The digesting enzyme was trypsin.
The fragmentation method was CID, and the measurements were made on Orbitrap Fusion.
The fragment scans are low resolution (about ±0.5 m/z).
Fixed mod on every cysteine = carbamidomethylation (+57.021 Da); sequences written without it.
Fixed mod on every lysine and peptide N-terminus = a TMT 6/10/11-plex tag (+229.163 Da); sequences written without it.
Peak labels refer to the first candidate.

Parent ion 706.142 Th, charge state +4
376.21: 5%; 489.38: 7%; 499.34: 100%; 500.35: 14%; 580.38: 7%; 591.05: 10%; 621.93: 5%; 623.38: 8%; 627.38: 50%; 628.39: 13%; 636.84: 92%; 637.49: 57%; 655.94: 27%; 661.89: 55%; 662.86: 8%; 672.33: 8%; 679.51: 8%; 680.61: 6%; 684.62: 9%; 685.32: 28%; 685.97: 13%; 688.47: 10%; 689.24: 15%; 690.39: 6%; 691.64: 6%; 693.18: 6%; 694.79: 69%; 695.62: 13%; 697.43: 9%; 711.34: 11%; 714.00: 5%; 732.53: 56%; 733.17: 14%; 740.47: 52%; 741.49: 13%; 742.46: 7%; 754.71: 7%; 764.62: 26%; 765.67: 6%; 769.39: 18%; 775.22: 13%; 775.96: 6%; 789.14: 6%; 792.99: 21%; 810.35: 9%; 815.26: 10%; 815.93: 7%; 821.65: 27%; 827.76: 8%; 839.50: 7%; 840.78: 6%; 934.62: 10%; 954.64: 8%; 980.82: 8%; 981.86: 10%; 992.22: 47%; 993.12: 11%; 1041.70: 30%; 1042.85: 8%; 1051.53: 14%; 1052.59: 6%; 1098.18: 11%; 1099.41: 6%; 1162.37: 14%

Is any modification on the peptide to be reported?
No reportable modification.

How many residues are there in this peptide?
Its length is 22 residues.

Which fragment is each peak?
y4 = 499.34, b7^2+ = 636.84, y6 = 740.47, y5 = 627.38, b15^2+ = 992.22, b16^2+ = 1041.70, b12^2+ = 821.65, b10^2+ = 764.62, b11^2+ = 792.99, y4 13C = 500.35, b18^2+ = 1162.37, y5 13C = 628.39, y6 13C = 741.49, b17^2+ = 1098.18, b14^2+ = 934.62, y10^2+ = 591.05, y8 = 954.64, y7 = 839.50, b6^2+ = 580.38, b9^2+ = 714.00

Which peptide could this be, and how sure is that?
VKEESQLPGTGGPEDVLQPVQR (prob. 0.99)

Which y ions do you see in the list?
y4, y5, y6, y7, y8 and y10.

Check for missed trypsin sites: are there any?
Yes, 1; the enzyme did not cut after K2.

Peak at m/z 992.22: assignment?
mz=992.22; ion=b15^2+; description=the first 15 residues (VKEESQLPGTGGPED), charge 2+